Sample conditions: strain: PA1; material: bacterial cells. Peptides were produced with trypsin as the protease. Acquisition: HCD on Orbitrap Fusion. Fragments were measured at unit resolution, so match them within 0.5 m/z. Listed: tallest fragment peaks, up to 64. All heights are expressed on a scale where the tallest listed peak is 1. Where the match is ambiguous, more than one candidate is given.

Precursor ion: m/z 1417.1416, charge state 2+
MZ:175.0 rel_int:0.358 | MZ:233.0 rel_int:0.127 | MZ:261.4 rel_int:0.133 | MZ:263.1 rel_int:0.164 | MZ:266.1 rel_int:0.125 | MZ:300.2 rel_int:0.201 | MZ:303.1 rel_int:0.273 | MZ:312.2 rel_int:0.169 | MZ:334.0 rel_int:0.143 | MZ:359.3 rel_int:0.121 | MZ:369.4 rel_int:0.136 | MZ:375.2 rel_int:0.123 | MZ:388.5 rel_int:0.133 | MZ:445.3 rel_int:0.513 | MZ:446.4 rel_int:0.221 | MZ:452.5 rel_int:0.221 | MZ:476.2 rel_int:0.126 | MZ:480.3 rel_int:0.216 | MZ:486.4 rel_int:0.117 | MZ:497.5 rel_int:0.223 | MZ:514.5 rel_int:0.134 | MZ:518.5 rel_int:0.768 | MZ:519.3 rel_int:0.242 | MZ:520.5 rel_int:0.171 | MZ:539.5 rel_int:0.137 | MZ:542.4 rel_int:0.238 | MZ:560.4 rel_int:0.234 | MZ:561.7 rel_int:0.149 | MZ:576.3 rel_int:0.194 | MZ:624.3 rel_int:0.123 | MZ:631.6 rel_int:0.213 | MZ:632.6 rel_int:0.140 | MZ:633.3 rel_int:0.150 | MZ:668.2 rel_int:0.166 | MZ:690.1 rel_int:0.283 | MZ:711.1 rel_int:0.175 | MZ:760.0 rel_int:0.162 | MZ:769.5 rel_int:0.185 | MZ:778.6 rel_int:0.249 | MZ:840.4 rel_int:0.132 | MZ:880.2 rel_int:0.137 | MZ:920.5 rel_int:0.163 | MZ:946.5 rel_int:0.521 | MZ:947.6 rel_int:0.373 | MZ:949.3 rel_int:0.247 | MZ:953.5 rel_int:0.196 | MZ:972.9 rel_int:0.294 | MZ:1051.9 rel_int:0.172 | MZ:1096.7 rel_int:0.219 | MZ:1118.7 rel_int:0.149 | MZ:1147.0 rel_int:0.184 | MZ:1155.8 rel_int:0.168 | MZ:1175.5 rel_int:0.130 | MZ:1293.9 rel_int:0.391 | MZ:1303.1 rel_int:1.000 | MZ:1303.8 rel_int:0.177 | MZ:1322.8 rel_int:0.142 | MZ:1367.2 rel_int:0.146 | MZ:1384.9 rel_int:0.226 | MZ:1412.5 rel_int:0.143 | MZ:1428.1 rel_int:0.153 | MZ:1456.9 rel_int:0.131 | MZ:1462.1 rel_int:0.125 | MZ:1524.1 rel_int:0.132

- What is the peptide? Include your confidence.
  MVPLTSVC[Carbamidomethyl]VYC[Carbamidomethyl]GSGFGGDPAFADAAQR
Conf.: 0.99

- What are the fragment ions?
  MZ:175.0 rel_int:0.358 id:y1 | MZ:233.0 rel_int:0.127 id:? | MZ:261.4 rel_int:0.133 id:? | MZ:263.1 rel_int:0.164 id:? | MZ:266.1 rel_int:0.125 id:? | MZ:300.2 rel_int:0.201 id:a3 | MZ:303.1 rel_int:0.273 id:y2 | MZ:312.2 rel_int:0.169 id:? | MZ:334.0 rel_int:0.143 id:? | MZ:359.3 rel_int:0.121 id:? | MZ:369.4 rel_int:0.136 id:? | MZ:375.2 rel_int:0.123 id:? | MZ:388.5 rel_int:0.133 id:? | MZ:445.3 rel_int:0.513 id:y4 | MZ:446.4 rel_int:0.221 id:? | MZ:452.5 rel_int:0.221 id:? | MZ:476.2 rel_int:0.126 id:? | MZ:480.3 rel_int:0.216 id:? | MZ:486.4 rel_int:0.117 id:? | MZ:497.5 rel_int:0.223 id:? | MZ:514.5 rel_int:0.134 id:a5 | MZ:518.5 rel_int:0.768 id:? | MZ:519.3 rel_int:0.242 id:? | MZ:520.5 rel_int:0.171 id:? | MZ:539.5 rel_int:0.137 id:? | MZ:542.4 rel_int:0.238 id:b5 | MZ:560.4 rel_int:0.234 id:y5 | MZ:561.7 rel_int:0.149 id:? | MZ:576.3 rel_int:0.194 id:? | MZ:624.3 rel_int:0.123 id:? | MZ:631.6 rel_int:0.213 id:y6 | MZ:632.6 rel_int:0.140 id:? | MZ:633.3 rel_int:0.150 id:? | MZ:668.2 rel_int:0.166 id:? | MZ:690.1 rel_int:0.283 id:? | MZ:711.1 rel_int:0.175 id:? | MZ:760.0 rel_int:0.162 id:? | MZ:769.5 rel_int:0.185 id:? | MZ:778.6 rel_int:0.249 id:y7 | MZ:840.4 rel_int:0.132 id:? | MZ:880.2 rel_int:0.137 id:? | MZ:920.5 rel_int:0.163 id:? | MZ:946.5 rel_int:0.521 id:y9 | MZ:947.6 rel_int:0.373 id:y9 13C | MZ:949.3 rel_int:0.247 id:? | MZ:953.5 rel_int:0.196 id:? | MZ:972.9 rel_int:0.294 id:? | MZ:1051.9 rel_int:0.172 id:? | MZ:1096.7 rel_int:0.219 id:? | MZ:1118.7 rel_int:0.149 id:y11 | MZ:1147.0 rel_int:0.184 id:? | MZ:1155.8 rel_int:0.168 id:? | MZ:1175.5 rel_int:0.130 id:y12 | MZ:1293.9 rel_int:0.391 id:? | MZ:1303.1 rel_int:1.000 id:? | MZ:1303.8 rel_int:0.177 id:? | MZ:1322.8 rel_int:0.142 id:y13 | MZ:1367.2 rel_int:0.146 id:? | MZ:1384.9 rel_int:0.226 id:? | MZ:1412.5 rel_int:0.143 id:? | MZ:1428.1 rel_int:0.153 id:? | MZ:1456.9 rel_int:0.131 id:? | MZ:1462.1 rel_int:0.125 id:? | MZ:1524.1 rel_int:0.132 id:?

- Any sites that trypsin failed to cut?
  No missed sites.

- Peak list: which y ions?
  y1, y2, y4, y5, y6, y7, y9, y11, y12 and y13.